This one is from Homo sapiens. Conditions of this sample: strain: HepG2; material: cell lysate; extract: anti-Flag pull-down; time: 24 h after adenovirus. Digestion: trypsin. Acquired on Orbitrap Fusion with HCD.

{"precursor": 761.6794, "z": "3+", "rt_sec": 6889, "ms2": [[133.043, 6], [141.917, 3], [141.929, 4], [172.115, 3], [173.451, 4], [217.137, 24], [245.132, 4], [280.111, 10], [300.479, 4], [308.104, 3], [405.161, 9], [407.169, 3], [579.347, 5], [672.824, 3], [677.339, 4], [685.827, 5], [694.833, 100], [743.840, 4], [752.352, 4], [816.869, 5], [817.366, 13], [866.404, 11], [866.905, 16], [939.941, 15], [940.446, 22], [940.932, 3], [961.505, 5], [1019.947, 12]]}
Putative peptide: MLC(cam)FVEDPTFGYEDFTRR, 0.90
PTMs: carbamidomethylation on C3; Calculated monoisotopic mass: 2282.0136 Da; Precursor mass error: +1.2 ppm; Explained intensity: 85%; Source protein: Sestrin-2 (SESN2, P58004); Measured neutral mass: 2282.016 Da; Specificity: one end was not made by the enzyme
Peak annotations: 579.347: y4; 694.833: y11^2+; 752.352: y12^2+; 816.869: y13^2+; 866.404: y14^2+; 939.941: y15^2+; 1019.947: y16^2+; 245.132: b2; 405.161: b3; 677.339: y5-NH3; 685.827: y11-H2O^2+; 743.840: y12-NH3^2+; 217.137: a2; 280.111: C(cam)F-CO internal; 308.104: C(cam)F internal; 133.043: Imm-C(cam); 866.905: y14^2+ isotope; 940.446: y15^2+ isotope